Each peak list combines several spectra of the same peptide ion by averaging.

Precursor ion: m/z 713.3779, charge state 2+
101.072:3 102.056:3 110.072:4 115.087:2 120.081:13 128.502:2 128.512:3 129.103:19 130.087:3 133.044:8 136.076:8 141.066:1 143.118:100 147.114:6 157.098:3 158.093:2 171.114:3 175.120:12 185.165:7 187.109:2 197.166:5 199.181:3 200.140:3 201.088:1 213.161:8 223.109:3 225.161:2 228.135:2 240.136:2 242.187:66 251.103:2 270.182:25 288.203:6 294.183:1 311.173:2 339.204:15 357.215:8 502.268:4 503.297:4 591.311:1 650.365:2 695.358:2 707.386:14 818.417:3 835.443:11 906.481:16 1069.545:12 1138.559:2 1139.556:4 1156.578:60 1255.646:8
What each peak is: y1 +R (175.120) | y2 +L (288.203) | y4 +SQ (503.297) | y5 +F (650.365) | y6 +G (707.386) | y7 +Q (835.443) | y8 +A (906.481) | y9 +Y (1069.545) | y10 +S (1156.578) | y11 +V (1255.646) | b1 +[+57.0215]-I (171.114) | b2 +V (270.182) | b3 +S (357.215) | b5 +YA (591.311) | b10 (1138.559) | y1-NH3 (158.093) | y7-NH3 (818.417) | y10-NH3 (1139.556) | b3-H2O (339.204) | b4-H2O (502.268) | a1 (143.118) | a2 (242.187) | internal-VS (187.109) | internal-SY-CO (223.109) | internal-SY (251.103) | imm(Q) (101.072) | imm(F) (120.081) | imm(Y) (136.076)
ID: [+57.0215]-IVSYAQGFSQLR
Match confidence: 0.99
Other contenders: none close
Share of listed intensity explained: 82% | Cleavages seen: 10 of 11 | Source protein: 6-phosphogluconate dehydrogenase, decarboxylating (gnd, P00350) | Order not shown by the fragments: S9-Q10

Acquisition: The analysed material came from Escherichia coli. Precursor fragmentation: HCD.